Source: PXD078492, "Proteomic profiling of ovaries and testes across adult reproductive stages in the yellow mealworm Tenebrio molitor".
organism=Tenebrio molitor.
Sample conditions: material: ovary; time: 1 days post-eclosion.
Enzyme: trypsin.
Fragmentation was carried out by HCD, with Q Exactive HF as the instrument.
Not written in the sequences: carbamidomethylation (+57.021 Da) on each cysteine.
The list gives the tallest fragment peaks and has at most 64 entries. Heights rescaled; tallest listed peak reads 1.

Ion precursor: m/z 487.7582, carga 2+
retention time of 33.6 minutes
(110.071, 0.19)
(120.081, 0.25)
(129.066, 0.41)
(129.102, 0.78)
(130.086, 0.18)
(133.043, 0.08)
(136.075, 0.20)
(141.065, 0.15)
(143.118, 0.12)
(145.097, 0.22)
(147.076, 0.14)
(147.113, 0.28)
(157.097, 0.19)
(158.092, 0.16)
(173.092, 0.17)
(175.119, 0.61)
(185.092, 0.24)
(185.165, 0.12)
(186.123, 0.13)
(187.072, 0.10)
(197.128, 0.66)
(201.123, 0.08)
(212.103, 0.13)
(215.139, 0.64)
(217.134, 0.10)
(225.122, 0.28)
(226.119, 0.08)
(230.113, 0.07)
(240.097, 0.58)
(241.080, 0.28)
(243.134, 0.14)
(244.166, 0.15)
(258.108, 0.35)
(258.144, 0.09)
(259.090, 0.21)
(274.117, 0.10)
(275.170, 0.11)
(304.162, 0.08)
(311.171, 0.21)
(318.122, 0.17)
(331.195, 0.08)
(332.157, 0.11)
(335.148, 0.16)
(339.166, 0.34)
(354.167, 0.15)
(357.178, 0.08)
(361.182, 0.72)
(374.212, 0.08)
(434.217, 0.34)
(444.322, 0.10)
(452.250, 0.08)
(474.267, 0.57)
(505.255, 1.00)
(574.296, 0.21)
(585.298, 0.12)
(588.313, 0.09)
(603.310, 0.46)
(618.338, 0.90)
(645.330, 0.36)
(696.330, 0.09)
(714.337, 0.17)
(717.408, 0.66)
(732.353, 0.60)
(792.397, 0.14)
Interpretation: EQVLAVCR, very high, 99%
Modified residues: only the fixed ones
Theoretical neutral mass: 973.5015 Da
Precursor error: +0.4 ppm
Explained intensity: 35%
Precursor neutral mass: 973.502 Da
Residues whose order the peaks leave open: E1-Q2
Ion assignments: y1 = 175.119 | y2 = 335.148 | y3 = 434.217 | y4 = 505.255 | y5 = 618.338 | y6 = 717.408 | b2 = 258.108 | b3 = 357.178 | y1-NH3 = 158.092 | y2-NH3 = 318.122 | b2-H2O = 240.097 | b2-NH3 = 241.080 | b3-H2O = 339.166 | b4-H2O = 452.250 | a2 = 230.113 | C(cam) immonium = 133.043
Further peaks fit a co-eluting peptide: ELEELGER [z=2] - b2 = 243.134 | y2 = 304.162 | y3 = 361.182 | y4 = 474.267 | y5 = 603.310 | y6 = 732.353